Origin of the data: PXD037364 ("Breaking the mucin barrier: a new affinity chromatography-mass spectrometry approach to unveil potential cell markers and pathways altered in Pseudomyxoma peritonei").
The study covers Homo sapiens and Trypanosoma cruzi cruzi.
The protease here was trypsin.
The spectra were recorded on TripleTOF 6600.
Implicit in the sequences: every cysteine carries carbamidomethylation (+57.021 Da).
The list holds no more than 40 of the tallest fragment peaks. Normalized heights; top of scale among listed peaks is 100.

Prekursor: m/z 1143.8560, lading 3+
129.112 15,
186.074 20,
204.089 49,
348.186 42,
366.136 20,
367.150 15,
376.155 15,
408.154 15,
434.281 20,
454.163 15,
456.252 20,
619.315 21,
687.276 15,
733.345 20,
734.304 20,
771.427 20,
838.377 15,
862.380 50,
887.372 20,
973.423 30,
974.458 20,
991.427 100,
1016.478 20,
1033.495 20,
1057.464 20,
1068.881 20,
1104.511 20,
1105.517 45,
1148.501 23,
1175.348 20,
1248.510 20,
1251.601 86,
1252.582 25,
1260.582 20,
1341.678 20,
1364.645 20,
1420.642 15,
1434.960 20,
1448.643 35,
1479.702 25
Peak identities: 348.186 y3 +NSK, 733.345 y7, 862.380 y8 +E, 991.427 y9 +E, 1104.511 y10 +L, 1251.601 y11 +F, 1364.645 y12 +I, 1479.702 y13 +D, 1033.495 b9, 1448.643 b13, 838.377 b15 2+ +NL, 973.423 y9-H2O, 1016.478 b9-NH3, 1420.642 a13, 376.155 internal M[Oxidation]DI
Proposed peptides:
  IVTNYFSAHDNDANLQM[Oxidation]DIFLEEDGNVNSK [probable]
Modifications: oxidation on M17
Theoretical neutral mass: 3428.5467 Da
Precursor mass error: -0.1 ppm
Organism: Homo sapiens
Residues whose order the peaks leave open: I1-H9, D10-A13, N14-L15, Q16-M17, D24-V27, N28-K30